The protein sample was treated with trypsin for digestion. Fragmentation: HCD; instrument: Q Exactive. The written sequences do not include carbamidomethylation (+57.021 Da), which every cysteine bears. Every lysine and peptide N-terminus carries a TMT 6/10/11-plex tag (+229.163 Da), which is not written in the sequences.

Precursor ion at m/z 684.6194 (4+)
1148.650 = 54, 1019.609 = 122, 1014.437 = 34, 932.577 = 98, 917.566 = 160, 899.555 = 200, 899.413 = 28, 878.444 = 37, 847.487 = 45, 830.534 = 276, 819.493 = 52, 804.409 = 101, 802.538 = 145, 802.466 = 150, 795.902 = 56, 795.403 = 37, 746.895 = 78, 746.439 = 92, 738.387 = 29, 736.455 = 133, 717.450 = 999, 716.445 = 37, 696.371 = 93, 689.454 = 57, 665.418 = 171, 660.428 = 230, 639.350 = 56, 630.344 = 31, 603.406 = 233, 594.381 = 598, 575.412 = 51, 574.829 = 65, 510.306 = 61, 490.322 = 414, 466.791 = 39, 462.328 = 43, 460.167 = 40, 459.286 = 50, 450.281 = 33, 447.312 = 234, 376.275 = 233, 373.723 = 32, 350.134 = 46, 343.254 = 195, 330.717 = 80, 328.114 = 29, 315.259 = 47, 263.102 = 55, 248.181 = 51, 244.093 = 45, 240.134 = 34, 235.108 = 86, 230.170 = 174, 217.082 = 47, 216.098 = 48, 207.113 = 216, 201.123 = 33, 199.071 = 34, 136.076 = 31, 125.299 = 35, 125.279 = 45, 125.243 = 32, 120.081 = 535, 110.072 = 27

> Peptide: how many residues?
The peptide has 21 residues.

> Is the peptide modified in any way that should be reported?
Yes. Modification(s): oxidation on M16.

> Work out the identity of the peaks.
120.081 imm. F; 199.071 DT-H2O internal; 201.123 LS internal; 207.113 SF-CO internal; 216.098 TN internal; 217.082 DT internal; 230.170 tag ion; 235.108 SF internal; 244.093 NE internal; 263.102 FD internal; 315.259 a1+; 343.254 b1+; 350.134 SFD internal; 376.275 y1+; 447.312 y2+; 460.167 DTNE internal; 462.328 a2+; 490.322 b2+; 575.412 a3+; 594.381 y3+; 603.406 b3+; 660.428 b4+; 665.418 y4+; 689.454 a5+; 717.450 b5+; 736.455 y5+; 802.538 a6+; 819.493 y6-CH4SO+; 830.534 b6+; 899.555 b7-H2O+; 917.566 b7+; 932.577 y7-CH4SO+; 1019.609 y8-CH4SO+; 1148.650 y9-CH4SO+

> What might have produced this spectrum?
1) LFIGGLSFDTNEESLM[Oxidation]AAFAK | strong

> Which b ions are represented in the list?
b1, b2, b3, b4, b5, b6 and b7.

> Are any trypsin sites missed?
Zero.

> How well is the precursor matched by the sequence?
The calculated m/z is 684.6146, so the error is +7.0 ppm.

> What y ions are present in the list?
y1, y2, y3, y4 and y5.